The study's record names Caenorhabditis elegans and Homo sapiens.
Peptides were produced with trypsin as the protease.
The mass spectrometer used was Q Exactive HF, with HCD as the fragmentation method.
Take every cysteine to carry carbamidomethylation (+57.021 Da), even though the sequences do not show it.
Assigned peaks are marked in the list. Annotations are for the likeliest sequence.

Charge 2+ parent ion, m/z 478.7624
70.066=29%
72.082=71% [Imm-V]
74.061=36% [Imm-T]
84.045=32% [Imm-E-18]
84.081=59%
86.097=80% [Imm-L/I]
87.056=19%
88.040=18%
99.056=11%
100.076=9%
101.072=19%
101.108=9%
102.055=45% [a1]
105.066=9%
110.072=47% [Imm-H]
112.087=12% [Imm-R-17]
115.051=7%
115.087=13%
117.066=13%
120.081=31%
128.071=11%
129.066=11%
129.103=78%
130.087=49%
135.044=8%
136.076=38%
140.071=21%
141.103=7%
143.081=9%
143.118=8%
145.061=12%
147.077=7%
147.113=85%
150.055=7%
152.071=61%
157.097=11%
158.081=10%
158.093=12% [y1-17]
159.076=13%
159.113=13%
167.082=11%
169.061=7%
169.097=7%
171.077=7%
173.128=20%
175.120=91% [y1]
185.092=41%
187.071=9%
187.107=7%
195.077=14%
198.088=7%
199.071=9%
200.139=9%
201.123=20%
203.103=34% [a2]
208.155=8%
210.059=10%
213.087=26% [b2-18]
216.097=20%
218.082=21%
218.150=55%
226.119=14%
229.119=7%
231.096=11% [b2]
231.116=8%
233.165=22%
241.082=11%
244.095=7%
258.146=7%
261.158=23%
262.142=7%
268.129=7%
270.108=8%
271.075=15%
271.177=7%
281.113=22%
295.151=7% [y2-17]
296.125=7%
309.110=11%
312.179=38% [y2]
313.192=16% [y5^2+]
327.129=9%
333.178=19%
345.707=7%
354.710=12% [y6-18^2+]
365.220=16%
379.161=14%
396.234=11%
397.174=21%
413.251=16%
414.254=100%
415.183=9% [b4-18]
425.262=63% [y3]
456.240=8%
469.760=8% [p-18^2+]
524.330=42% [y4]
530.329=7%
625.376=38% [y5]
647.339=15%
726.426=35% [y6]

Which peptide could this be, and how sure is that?
1. ETTTVIHR [99%]

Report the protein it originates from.
Calponin-homology (CH) domain-containing protein (fln-2, D0VWL6, Caenorhabditis elegans), residues 1268 to 1275.

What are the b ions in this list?
b2.

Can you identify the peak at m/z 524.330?
mz=524.330; ion=y4; description=the last 4 residues (VIHR), charge 1+

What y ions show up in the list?
y1, y2, y3, y4, y5 and y6.